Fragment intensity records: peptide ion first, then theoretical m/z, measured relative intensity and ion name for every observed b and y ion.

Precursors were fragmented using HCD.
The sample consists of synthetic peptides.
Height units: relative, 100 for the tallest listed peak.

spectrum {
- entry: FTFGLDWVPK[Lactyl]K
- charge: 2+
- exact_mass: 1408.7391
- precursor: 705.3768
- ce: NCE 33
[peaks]
147.113	7 y1
249.123	13 b2
347.229	9 y2
444.282	100 y3
453.213	4 b4
543.350	8 y4
729.429	4 y5
844.456	5 y6
957.540	1 y7
1014.562	4 y8
1161.630	1 y9
}

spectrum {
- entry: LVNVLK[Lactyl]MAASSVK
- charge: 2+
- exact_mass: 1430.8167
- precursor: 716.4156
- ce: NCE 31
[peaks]
147.113	30 y1
213.160	77 b2
246.181	5 y2
327.203	100 b3
333.213	15 y3
420.245	29 y4
426.271	36 b4
447.242	2 y8++
491.282	29 y5
503.784	9 y9++
539.355	3 b5
553.318	6 y10++
562.320	36 y6
610.339	3 y11++
659.874	7 y12++
693.360	69 y7
739.471	3 b6
870.512	1 b7
893.476	72 y8
1006.560	98 y9
1105.629	27 y10
1219.672	26 y11
1318.740	5 y12
}

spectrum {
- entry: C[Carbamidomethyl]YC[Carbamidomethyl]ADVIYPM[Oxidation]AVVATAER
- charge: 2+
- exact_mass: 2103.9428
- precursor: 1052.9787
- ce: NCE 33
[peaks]
175.119	49 y1
375.199	9 y3
476.246	11 y4
547.283	17 y5
646.352	24 y6
816.457	12 y8
972.963	27 y17++
1060.546	100 y10
1223.609	82 y11
1336.693	47 y12
1621.825	9 y15
}

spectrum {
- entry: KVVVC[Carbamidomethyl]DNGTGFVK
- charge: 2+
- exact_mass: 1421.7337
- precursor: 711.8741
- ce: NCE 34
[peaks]
147.113	47 y1
228.171	22 b2
246.181	22 y2
327.239	26 b3
426.307	19 b4
450.271	26 y4
551.319	18 y5
608.340	18 y6
722.383	47 y7
837.410	49 y8
997.441	97 y9
1030.499	17 b10
1096.509	88 y10
1177.567	30 b11
1195.578	100 y11
1294.646	35 y12
}